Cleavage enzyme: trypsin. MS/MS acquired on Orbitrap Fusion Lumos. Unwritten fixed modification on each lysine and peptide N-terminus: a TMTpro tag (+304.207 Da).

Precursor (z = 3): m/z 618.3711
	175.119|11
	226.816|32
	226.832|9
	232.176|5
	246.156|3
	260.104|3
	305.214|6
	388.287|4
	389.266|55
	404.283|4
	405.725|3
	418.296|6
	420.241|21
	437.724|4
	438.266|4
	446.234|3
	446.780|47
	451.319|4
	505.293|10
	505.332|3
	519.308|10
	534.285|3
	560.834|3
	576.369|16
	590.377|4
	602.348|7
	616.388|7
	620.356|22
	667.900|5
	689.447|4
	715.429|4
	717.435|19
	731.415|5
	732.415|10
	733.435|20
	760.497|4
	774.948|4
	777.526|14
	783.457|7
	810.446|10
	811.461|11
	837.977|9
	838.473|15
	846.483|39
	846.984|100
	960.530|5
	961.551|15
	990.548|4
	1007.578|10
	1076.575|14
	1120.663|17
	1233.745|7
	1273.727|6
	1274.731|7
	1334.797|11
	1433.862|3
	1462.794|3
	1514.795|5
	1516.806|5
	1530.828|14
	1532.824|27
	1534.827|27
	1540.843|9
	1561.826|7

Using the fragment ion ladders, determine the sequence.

A precursor at m/z 618.3711 with charge 3+ means a neutral mass of 1852.091 Da.

y series read C-terminus first; origin at water plus a proton (19.018):
y1 175.119: +156.101 = R
y 777.526: +602.407 = a gap, not read here
y 1007.578: +230.052 = a mass that would fit D + D
y 1120.663: +113.085 = L/I
y 1233.745: +113.082 = L/I
y 1334.797: +101.052 = T
y 1433.862: +99.065 = V
Subtracting the last y ion from MH+: 419.24 = D with the terminal +304.21

b-ion ladder, read starting at the N-terminus, from a single proton (1.007):
b1 420.241: +419.234 = D with the terminal +304.21
b2 519.308: +99.067 = V
b3 620.356: +101.048 = T
b4 733.435: +113.079 = L/I
b6 961.551: +228.116 = a gap that may be D + L/I, or E + V (this step gives no order)
b7 1076.575: +115.024 = D

From b 961.551, y 1007.578 and the neutral mass: 115.02 = D

That gives DVTLLDD{602.407}R; these steps do not settle the rest. I and L are not distinguished.

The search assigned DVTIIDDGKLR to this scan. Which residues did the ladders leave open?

Gap 602.407 -> GK[+304.2071]L (602.408)
Its calculated mass is 1852.092 Da, and the precursor gives 1852.091.

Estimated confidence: very high, 99%
Marked peaks: {"y1": 175.119, "cleaved tag": 305.214, "y4²⁺": 389.266, "b1": 420.241, "y5-NH3²⁺": 438.266, "y5²⁺": 446.780, "b2": 519.308, "y7²⁺": 560.834, "b3-H2O": 602.348, "b3": 620.356, "y9²⁺": 667.900, "b4-H2O": 715.429, "y10²⁺": 717.435, "b4": 733.435, "y4-NH3": 760.497, "b9-NH3²⁺": 774.948, "y4": 777.526, "b9²⁺": 783.457, "b6": 961.551, "y6-NH3": 990.548, "y6": 1007.578, "b7": 1076.575, "y7": 1120.663, "y8": 1233.745, "y9": 1334.797, "y10": 1433.862}